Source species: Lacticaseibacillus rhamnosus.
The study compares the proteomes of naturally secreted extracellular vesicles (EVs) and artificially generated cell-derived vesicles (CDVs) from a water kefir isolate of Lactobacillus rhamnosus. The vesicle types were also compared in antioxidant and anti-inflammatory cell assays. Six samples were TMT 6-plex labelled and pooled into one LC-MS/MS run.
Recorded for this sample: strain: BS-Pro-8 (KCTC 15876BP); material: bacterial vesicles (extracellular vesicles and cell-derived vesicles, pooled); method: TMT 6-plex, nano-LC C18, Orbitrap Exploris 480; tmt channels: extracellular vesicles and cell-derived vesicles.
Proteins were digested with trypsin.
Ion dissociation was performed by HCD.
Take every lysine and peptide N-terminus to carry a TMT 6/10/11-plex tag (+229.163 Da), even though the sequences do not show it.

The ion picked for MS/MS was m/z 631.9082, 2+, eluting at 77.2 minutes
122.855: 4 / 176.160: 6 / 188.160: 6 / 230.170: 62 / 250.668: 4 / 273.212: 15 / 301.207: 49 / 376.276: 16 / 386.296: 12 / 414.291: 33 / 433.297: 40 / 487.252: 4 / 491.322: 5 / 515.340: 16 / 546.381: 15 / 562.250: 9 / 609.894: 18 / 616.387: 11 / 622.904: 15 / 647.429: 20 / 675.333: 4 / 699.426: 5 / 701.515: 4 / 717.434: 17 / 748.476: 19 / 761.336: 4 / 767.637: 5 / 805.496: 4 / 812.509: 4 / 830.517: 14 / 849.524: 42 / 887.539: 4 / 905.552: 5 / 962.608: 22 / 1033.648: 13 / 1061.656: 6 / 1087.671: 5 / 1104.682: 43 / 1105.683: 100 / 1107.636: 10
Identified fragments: 230.170 [cleaved tag], 273.212 [a1], 301.207 [b1], 376.276 [y1], 386.296 [a2], 414.291 [b2], 433.297 [y2], 515.340 [b3], 546.381 [y3], 616.387 [b4], 622.904 [precursor-H2O(2+)], 647.429 [y4], 699.426 [b5-H2O], 717.434 [b5], 748.476 [y5], 812.509 [b6-H2O], 830.517 [b6], 849.524 [y6], 887.539 [b7], 962.608 [y7]
Best hit: AITTTIGK (99%)
Formula: C51[13C]8H105N11[15N]2O16; Theoretical neutral mass: 1261.8011 Da; Share of listed intensity explained: 62%; Neutral mass: 1261.802 Da; Order not fixed by the main ion series: none